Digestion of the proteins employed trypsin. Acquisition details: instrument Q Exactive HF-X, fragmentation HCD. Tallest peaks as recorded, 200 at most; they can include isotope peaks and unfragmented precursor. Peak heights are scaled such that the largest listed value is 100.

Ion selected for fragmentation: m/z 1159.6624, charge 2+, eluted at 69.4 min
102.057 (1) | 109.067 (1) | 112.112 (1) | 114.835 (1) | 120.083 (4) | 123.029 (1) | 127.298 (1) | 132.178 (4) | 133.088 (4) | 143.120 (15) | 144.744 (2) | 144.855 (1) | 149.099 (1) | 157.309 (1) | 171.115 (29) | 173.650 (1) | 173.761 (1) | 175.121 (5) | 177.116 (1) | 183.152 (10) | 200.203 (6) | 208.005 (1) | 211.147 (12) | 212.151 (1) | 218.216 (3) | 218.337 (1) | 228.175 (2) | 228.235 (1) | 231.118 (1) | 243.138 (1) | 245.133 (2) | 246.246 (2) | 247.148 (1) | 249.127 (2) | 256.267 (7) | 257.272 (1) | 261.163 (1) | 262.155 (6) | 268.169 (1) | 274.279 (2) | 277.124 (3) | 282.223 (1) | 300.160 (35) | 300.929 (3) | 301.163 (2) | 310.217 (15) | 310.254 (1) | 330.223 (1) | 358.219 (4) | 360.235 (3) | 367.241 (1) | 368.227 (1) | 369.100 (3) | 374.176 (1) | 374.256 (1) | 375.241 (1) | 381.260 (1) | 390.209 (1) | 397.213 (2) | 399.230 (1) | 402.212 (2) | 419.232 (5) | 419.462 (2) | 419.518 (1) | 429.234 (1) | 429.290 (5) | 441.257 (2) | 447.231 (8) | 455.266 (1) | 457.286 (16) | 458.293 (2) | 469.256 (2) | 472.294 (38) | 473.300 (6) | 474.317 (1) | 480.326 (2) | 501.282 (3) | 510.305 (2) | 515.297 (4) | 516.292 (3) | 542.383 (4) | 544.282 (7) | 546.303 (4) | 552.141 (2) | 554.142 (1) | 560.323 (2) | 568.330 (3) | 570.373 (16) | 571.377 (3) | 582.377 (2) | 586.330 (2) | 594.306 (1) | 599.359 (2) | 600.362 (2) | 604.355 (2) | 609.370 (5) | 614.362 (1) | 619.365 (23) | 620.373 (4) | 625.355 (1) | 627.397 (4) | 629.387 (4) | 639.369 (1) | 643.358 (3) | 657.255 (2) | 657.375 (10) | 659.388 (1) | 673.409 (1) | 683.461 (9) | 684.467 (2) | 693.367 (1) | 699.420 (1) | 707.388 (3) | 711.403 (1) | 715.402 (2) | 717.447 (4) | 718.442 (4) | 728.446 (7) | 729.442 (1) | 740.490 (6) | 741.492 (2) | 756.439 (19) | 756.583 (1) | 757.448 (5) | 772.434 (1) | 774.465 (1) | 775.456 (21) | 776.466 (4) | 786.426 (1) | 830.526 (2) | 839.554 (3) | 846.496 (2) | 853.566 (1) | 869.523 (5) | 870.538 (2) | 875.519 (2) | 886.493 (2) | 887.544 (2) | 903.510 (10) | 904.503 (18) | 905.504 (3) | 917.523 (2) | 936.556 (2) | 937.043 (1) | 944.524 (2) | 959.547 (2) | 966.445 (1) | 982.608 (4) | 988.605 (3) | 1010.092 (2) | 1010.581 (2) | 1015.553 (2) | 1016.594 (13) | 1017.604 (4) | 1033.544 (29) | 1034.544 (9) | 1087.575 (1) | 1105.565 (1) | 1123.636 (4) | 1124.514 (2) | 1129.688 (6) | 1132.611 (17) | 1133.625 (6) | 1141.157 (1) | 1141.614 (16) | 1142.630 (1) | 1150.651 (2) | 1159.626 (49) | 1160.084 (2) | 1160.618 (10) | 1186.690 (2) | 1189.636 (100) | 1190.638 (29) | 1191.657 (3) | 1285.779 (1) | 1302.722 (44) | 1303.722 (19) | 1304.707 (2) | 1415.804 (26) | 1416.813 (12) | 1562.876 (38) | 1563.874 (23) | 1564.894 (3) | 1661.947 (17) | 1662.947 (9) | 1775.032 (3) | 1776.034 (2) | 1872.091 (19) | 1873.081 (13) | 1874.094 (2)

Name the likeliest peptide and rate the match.
GLEFPIVFLIGVEEGVFPLSR
Confidence in the match: 0.99
Close rivals: none in contention

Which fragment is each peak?
102.06 Imm-E
120.08 Imm-F
143.12 a(2)
171.12 b(2)
175.12 y(1)
183.15 int(PI-28)
211.15 int(PI)
212.15 int(PI) 13C
243.14 int(LE)
245.13 int(FP)
247.15 int(VF)
249.13 int(EF-28)
261.16 int(FL)
262.16 y(2)
277.12 int(EF)
300.16 b(3)
301.16 b(3) 13C
310.22 int(PIV)
358.22 int(FPI)
360.24 int(IVF)
374.18 int(EFP)
375.24 y(3)
390.21 int(LEF)
399.23 int(IGVE)
419.23 a(4)
447.23 b(4)
455.27 y(4)-17
457.29 int(FPIV)
458.29 int(FPIV) 13C
472.29 y(4)
473.30 y(4) 13C
516.29 a(5)
544.28 b(5)
570.37 int(PIVFL)
571.38 int(PIVFL) 13C
619.37 y(5)
620.37 y(5) 13C
643.36 y(12)-17(2+)
657.38 b(6)
683.46 int(PIVFLI)
684.47 int(PIVFLI) 13C
728.45 a(7)
756.44 b(7)
757.45 b(7) 13C
775.46 y(7)
875.52 a(8)
886.49 y(8)-18
903.51 b(8)
904.50 y(8)
905.50 y(8) 13C
936.56 y(17)(2+)
988.61 a(9)
1016.59 b(9)
1017.60 b(9) 13C
1033.54 y(9)
1034.54 y(9) 13C
1129.69 b(10)
1132.61 y(10)
1150.65 parent-18(2+)
1189.64 y(11)
1190.64 y(11) 13C
1285.78 b(12)
1302.72 y(12)
1303.72 y(12) 13C
1415.80 y(13)
1416.81 y(13) 13C
1562.88 y(14)
1563.87 y(14) 13C
1661.95 y(15)
1662.95 y(15) 13C
1775.03 y(16)
1776.03 y(16) 13C
1872.09 y(17)
1873.08 y(17) 13C
1874.09 y(17) 13C2

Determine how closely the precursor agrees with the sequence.
The theoretical value, m/z 1159.6434, yields a relative error of +16.4 ppm.

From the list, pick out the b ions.
b2, b3, b4, b5, b6, b7, b8, b9, b10 and b12.

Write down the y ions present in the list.
y1, y2, y3, y4, y5, y7, y8, y9, y10, y11, y12, y13, y14, y15, y16 and y17.

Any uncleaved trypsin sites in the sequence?
None present.